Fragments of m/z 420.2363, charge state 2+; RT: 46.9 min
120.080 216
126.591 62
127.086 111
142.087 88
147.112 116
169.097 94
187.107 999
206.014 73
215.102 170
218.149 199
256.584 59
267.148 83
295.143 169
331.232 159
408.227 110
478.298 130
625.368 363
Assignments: y1 147.11, y2 218.15, y3 331.23, y4 478.30, y5 625.37, b2 215.10, a2 187.11, int. FF-28 267.15, int. FF 295.14, int. FFL 408.23, imm F 120.08
Sequence: DVFFLAK (confidence 0.99)
Mods: none; Molecular formula: C42H62N8O10; Monoisotopic mass: 838.4589 Da; Error: -1.0 ppm; Matched intensity: 85%; Bonds covered: 5 of 6; Protein's organism: Caenorhabditis elegans; Order not fixed by the main ion series: D1-V2

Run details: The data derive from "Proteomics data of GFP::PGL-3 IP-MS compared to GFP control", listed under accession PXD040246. Source organism: Caenorhabditis elegans. Sample details: material: embryos; treatment: heat stress (26 °C); extract: GFP-Trap immunoprecipitation. Cleavage enzyme: trypsin. Instrument and fragmentation method: Orbitrap Exploris 480, HCD.